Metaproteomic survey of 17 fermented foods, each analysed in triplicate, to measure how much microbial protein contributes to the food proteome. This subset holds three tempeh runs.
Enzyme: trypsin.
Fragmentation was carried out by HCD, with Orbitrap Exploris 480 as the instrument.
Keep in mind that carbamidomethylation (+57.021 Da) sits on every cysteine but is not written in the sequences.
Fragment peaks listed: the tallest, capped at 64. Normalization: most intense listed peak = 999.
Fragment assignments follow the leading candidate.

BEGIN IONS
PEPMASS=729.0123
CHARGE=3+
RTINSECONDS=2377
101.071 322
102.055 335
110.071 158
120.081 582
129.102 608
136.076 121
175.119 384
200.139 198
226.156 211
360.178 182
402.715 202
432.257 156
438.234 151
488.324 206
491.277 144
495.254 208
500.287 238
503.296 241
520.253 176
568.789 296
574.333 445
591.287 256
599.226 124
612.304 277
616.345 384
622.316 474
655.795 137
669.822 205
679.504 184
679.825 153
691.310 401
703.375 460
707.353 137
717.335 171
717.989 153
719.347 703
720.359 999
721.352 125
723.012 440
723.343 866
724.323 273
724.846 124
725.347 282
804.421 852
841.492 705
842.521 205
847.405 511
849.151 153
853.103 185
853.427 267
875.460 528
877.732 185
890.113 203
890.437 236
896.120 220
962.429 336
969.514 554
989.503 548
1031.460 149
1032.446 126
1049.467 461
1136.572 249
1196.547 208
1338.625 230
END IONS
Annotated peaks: 101.071 [imm Q] | 102.055 [imm E] | 120.081 [imm F] | 136.076 [imm Y] | 175.119 [y1] | 200.139 [int. AK] | 360.178 [b6^2] | 402.715 [y7^2] | 432.257 [y3] | 438.234 [y8^2] | 495.254 [y9^2] | 503.296 [y4] | 520.253 [b4] | 568.789 [y10^2] | 574.333 [y5] | 591.287 [b5] | 612.304 [y11^2] | 655.795 [b11^2] | 669.822 [y12^2] | 691.310 [b12^2] | 703.375 [y6] | 719.347 [b6] | 723.012 [precursor-H2O^3] | 723.343 [precursor-NH3^3] | 724.846 [y13-H2O^2] | 804.421 [y7] | 847.405 [b7] | 875.460 [y8] | 962.429 [b8] | 989.503 [y9] | 1031.460 [b9-H2O] | 1032.446 [b9-NH3] | 1049.467 [b9] | 1136.572 [y10] | 1196.547 [b10] | 1338.625 [y12]
Possible identities:
1. YRAEAQQN(deam)SFNATEAAKER | 0.99
PTMs: deamidation on N8
Elemental formula: C91H141N29O34
Theoretical neutral mass: 2184.0196 Da
Explained intensity: 60%
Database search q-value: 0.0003
Order not fixed by the main ion series: Y1-E4, K17-E18